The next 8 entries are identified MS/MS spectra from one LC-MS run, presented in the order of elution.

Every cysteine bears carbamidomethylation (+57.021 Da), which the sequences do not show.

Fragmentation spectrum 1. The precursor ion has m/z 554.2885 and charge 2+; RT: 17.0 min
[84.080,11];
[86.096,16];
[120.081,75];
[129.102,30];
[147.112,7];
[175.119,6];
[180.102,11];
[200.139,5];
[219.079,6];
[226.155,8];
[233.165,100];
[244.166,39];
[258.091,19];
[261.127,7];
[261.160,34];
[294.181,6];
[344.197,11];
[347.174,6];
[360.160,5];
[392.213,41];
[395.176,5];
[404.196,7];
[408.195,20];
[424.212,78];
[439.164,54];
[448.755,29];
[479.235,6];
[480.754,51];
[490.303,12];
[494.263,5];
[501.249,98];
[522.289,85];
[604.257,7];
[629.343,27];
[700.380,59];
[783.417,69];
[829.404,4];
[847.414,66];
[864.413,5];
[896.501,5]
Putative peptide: FLM(+15.99)AKPCPK [0.99]
PTMs: oxidation on M3
Chemical formula: C50H82N12O12S2
Precursor mass error: +0.7 ppm
Intensity explained: 90%
Neutral mass: 1106.562 Da
Peaks accounted for:
y1	147.11
y2	244.17
y3	404.20
y4	501.25
y5	629.34
y6	700.38
y7	847.41
y7^2+	424.21
y8^2+	480.75
b2	261.16
b3	408.20
b4	479.24
b7	864.41
y1-18	129.10
y2-18	226.16
y7-64	783.42
y7-64^2+	392.21
y8-64	896.50
y8-64^2+	448.76
b3-64	344.20
a2	233.17
precursor-64^2+	522.29
internal-AK	200.14
internal-M(+15.99)A	219.08
internal-PC	258.09
internal-LM(+15.99)	261.13
internal-M(+15.99)AK	347.17
K-17 immonium	84.08
L/I immonium	86.10
F immonium	120.08

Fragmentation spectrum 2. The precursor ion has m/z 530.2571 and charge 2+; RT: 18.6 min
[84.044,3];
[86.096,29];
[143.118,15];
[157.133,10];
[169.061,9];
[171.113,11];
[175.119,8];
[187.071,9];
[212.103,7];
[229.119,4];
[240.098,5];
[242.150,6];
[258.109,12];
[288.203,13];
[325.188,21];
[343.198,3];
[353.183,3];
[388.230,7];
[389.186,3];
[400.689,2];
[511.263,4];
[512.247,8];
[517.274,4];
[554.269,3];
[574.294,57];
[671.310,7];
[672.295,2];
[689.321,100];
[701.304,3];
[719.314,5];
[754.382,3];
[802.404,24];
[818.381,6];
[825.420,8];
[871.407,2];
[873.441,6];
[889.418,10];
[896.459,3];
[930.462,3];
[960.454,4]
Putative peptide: EGAIDGENVR [0.99]
PTMs: none
Chemical formula: C42H70N14O18
Precursor mass error: +0.4 ppm
Intensity explained: 67%
Neutral mass: 1058.500 Da
Peaks accounted for:
y1	175.12
y3	388.23
y4	517.27
y5	574.29
y6	689.32
y7	802.40
y8	873.44
y9	930.46
b2	187.07
b3	258.11
y6-18	671.31
b2-18	169.06
b3-18	240.10
b4-18	353.18
internal-ID	229.12
internal-GAI	242.15
E-18 immonium	84.04
L/I immonium	86.10

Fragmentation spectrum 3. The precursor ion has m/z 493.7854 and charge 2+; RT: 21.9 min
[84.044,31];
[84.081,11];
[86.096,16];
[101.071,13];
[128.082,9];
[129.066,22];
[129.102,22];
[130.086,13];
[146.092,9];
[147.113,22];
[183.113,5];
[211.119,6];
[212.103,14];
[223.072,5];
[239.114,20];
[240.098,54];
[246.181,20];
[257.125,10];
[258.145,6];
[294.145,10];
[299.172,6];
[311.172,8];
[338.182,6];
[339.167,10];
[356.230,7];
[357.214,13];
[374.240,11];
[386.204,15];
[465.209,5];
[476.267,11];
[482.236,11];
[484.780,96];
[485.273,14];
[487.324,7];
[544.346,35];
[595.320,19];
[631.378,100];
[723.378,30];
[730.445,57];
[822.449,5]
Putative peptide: QQVSGLQVK [0.99]
PTMs: none
Chemical formula: C42H75N13O14
Precursor mass error: +0.6 ppm
Intensity explained: 87%
Neutral mass: 985.556 Da
Peaks accounted for:
y1	147.11
y2	246.18
y3	374.24
y4	487.32
y5	544.35
y6	631.38
y7	730.45
b2	257.13
y1-18	129.10
y1-17	130.09
y3-18	356.23
y3-17	357.21
b2-18	239.11
b2-17	240.10
b3-18	338.18
b3-17	339.17
b5-18	482.24
b6-18	595.32
b7-18	723.38
b8-18	822.45
a1	101.07
precursor-18^2+	484.78
precursor-17^2+	485.27
internal-SGL	258.15
internal-GLQ	299.17
internal-SGLQ	386.20
Q-17 immonium	84.04
K-17 immonium	84.08
L/I immonium	86.10

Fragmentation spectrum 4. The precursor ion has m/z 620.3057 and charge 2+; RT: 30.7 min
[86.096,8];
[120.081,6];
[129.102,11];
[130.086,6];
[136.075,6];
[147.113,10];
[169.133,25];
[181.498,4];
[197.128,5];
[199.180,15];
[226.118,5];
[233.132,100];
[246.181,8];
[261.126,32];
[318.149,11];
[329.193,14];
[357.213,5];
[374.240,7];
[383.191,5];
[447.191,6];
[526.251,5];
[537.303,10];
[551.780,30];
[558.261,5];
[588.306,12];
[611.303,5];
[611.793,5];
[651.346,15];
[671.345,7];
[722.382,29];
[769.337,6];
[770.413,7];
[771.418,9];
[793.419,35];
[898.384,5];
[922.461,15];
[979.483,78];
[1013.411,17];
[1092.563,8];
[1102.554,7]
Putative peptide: M(+15.99)LGEAANYQVK [0.99]
PTMs: oxidation on M1
Chemical formula: C53H86N14O18S
Precursor mass error: +0.3 ppm
Intensity explained: 72%
Neutral mass: 1238.597 Da
Peaks accounted for:
y1	147.11
y2	246.18
y3	374.24
y4	537.30
y5	651.35
y6	722.38
y7	793.42
y8	922.46
y9	979.48
y10	1092.56
b2	261.13
b3	318.15
b4	447.19
y1-18	129.10
y1-17	130.09
y3-17	357.21
b2-64	197.13
b4-64	383.19
a2	233.13
precursor-64^2+	588.31
precursor-18^2+	611.30
precursor-17^2+	611.79
L/I immonium	86.10
Y immonium	136.08

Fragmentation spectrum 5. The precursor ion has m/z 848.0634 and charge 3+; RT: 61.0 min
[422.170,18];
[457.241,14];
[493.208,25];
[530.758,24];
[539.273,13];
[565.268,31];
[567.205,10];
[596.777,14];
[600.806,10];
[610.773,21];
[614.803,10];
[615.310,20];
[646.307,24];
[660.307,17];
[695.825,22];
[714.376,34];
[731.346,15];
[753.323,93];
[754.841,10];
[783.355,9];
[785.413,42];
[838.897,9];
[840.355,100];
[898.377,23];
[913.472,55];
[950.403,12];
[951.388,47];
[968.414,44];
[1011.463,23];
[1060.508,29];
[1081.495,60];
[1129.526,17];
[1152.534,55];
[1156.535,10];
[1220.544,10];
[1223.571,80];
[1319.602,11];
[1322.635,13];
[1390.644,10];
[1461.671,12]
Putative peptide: ISREEVAQM(+15.99)CVAALQSPYACDK [0.99]
PTMs: oxidation on M9
Chemical formula: C105H172N30O37S3
Precursor mass error: +0.9 ppm
Intensity explained: 81%
Neutral mass: 2541.168 Da
Peaks accounted for:
y3	422.17
y4	493.21
y6	753.32
y7	840.36
y8	968.41
y9	1081.50
y10	1152.53
y11	1223.57
y12	1322.64
b5	615.31
b6	714.38
b7	785.41
b8	913.47
b8^2+	457.24
b9	1060.51
b9^2+	530.76
b10	1220.54
b10^2+	610.77
b11	1319.60
b11^2+	660.31
b12	1390.64
b12^2+	695.83
b13	1461.67
b13^2+	731.35
y8-18	950.40
y8-17	951.39
b10-64	1156.54

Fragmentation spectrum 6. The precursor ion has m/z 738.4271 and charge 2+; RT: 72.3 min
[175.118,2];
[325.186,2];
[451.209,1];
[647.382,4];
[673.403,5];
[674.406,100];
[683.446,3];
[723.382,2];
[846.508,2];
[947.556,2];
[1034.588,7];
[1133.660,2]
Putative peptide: LGATVSTYPLQVVK [0.90]
PTMs: none
Chemical formula: C68H114N16O20
Precursor mass error: +0.1 ppm
Intensity explained: 13%
Neutral mass: 1474.840 Da
Peaks accounted for:
y6	683.45
y7	846.51
y8	947.56
y9	1034.59
y10	1133.66
b4-18	325.19

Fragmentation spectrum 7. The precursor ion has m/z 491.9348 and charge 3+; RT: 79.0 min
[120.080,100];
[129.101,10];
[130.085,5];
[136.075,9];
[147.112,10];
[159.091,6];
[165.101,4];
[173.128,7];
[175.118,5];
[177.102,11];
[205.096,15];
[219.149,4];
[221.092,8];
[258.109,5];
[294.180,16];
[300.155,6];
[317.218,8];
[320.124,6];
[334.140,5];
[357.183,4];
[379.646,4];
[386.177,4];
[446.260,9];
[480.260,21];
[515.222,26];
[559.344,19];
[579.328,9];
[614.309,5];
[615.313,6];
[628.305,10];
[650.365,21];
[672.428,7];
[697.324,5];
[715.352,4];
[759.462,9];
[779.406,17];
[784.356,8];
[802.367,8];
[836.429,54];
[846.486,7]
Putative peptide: NRDELSSIIEGLK [0.99]
PTMs: none
Chemical formula: C62H108N18O23
Precursor mass error: -0.6 ppm
Intensity explained: 30%
Neutral mass: 1472.783 Da
Peaks accounted for:
y1	147.11
y3	317.22
y4	446.26
y5	559.34
y6	672.43
y7	759.46
y8	846.49
b3	386.18
b4	515.22
b5	628.31
b7	802.37
y1-18	129.10
y1-17	130.09
b6-18	697.32
b7-18	784.36
internal-IEG	300.16
Looks chimeric with: FGEAVWFK [z=2] - b2 205.10, y2 294.18, b3 334.14, y3 480.26, y4 579.33, y5 650.37, y6 779.41, y7 836.43

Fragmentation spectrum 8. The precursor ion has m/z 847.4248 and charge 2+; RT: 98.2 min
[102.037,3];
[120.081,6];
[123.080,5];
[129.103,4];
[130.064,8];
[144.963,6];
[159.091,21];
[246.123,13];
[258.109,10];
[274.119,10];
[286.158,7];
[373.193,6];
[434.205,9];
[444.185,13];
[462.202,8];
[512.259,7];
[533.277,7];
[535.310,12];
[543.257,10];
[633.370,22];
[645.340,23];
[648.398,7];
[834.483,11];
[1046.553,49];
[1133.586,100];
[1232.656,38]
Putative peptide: TSSWVSPDWLTSLSK [0.90]
PTMs: none
Chemical formula: C77H116N18O25
Precursor mass error: -0.5 ppm
Intensity explained: 78%
Neutral mass: 1692.835 Da
Peaks accounted for:
y5	535.31
y6	648.40
y7	834.48
y9	1046.55
y10	1133.59
y11	1232.66
b4	462.20
y1-18	129.10
b3-18	258.11
b4-18	444.19
b5-18	543.26
a4	434.21
internal-SW-28	246.12
internal-SW	274.12
internal-WV	286.16
W immonium	159.09

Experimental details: Organism: Lathyrus oleraceus. Sample conditions: material: chloroplast membrane fraction; extract: sucrose gradient membrane fraction, in-gel tryptic digest. The digest was prepared with trypsin. For these measurements the instrument was Orbitrap Eclipse.